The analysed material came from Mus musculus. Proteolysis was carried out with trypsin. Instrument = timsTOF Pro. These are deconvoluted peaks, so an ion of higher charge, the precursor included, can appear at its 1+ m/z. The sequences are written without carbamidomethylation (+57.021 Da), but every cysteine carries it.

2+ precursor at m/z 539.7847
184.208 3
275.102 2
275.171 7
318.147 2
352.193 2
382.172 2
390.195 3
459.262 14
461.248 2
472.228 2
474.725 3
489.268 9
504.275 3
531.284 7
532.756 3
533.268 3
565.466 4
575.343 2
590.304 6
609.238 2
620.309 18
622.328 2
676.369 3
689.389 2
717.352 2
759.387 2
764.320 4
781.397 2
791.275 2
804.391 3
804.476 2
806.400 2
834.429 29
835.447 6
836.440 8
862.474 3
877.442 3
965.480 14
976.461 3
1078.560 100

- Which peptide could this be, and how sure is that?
  LMK(hib)MVDQK [good]

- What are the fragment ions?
  275.171 y2
390.195 y3
459.262 b3
474.725 y7-NH3++
489.268 y4
590.304 b4
620.309 y5
804.391 b6
834.429 y6
965.480 y7
1078.560 precursor

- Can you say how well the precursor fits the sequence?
  The mass error is -1.3 ppm, as the calculated m/z is 539.7854.

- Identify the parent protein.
  Acid ceramidase (Asah1, Q9WV54), residues 92 to 99.

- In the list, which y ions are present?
  y2, y3, y4, y5, y6 and y7.

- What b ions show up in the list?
  b3, b4 and b6.